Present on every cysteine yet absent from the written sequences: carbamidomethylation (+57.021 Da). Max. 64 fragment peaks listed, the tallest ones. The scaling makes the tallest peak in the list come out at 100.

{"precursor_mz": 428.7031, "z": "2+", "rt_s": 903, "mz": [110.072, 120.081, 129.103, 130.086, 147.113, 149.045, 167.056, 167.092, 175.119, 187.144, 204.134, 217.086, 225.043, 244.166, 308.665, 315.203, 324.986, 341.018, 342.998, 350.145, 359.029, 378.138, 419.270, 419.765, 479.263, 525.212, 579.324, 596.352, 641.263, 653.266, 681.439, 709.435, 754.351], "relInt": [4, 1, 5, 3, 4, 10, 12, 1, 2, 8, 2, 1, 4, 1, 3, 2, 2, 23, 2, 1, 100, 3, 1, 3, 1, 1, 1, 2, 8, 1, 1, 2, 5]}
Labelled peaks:
147.113,y1 +K
204.134,y2 +G
479.263,y4 +FQ
308.665,y5^2 +H
378.138,b3 +(-17.03)-QEH
525.212,b4 +F
653.266,b5 +Q
129.103,y1-H2O
130.086,y1-NH3
350.145,a3
110.072,imm(H)
120.081,imm(F)
ID: (-17.03)-QEHFQGK (confidence 90%)
Mods: cyclisation to pyroglutamate on the N-terminus; Monoisotopic mass: 855.3875 Da; Precursor mass error: +4.8 ppm; Matched intensity: 13%; Protein: 2'-5'-oligoadenylate synthase-like protein (OASL, Q15646); Residues: 46-52; Taxon: Homo sapiens; Stretches of unproven order: Q1-E2

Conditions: Biological source: Homo sapiens. Enzyme: trypsin. Mass spectrometer: Q Exactive. Fragmentation method: HCD.